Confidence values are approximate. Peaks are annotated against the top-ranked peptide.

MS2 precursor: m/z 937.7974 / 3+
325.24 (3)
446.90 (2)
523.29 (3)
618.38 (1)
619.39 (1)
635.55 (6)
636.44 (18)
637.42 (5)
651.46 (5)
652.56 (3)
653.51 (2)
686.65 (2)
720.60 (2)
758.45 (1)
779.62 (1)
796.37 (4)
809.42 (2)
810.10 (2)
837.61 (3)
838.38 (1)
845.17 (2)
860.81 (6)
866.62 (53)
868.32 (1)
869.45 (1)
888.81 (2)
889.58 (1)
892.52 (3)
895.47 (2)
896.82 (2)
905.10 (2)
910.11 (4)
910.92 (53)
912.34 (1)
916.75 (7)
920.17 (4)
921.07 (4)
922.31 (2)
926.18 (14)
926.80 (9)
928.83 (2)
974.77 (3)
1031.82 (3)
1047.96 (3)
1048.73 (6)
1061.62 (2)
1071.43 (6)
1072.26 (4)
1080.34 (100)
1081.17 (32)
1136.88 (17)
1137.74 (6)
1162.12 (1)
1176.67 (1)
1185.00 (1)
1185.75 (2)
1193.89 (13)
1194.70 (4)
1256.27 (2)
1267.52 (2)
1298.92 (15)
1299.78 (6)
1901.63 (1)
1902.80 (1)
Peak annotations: b(5)-NH3 (523.29), b(6)-NH3 (636.44), b(6)-NH3 M+1 (637.42), y(5) (651.46), y(5) M+1 (652.56), y(11)²⁺ (686.65), y(20)³⁺ (796.37), y(7) (892.52), y(16)²⁺ (974.77), y(17)²⁺ (1031.82), y(18)²⁺ (1080.34), y(19)²⁺ (1136.88), y(20)²⁺ (1193.89), b(22)-H2O²⁺ (1267.52), y(22)²⁺ (1298.92)
Proposed peptide: QSPINLPNSQDM[Oxidation]VYNSDLKPFM[Oxidation]LK (99%)
Molecular formula: C123H195N31O40S2; Precursor mass error: +3.0 ppm; Backbone bonds with an ion: 9 of 23; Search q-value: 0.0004; Protein's organism: Magallana gigas; Precursor neutral mass: 2810.370 Da

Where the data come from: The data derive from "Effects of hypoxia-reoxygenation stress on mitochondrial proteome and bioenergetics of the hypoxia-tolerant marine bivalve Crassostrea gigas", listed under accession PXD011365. The sample under study is from Magallana gigas. Conditions of this sample: material: gill mitochondria. The protease used was trypsin. The fragmentation method was CID. Fragments were measured at unit resolution, so match them within 0.5 m/z.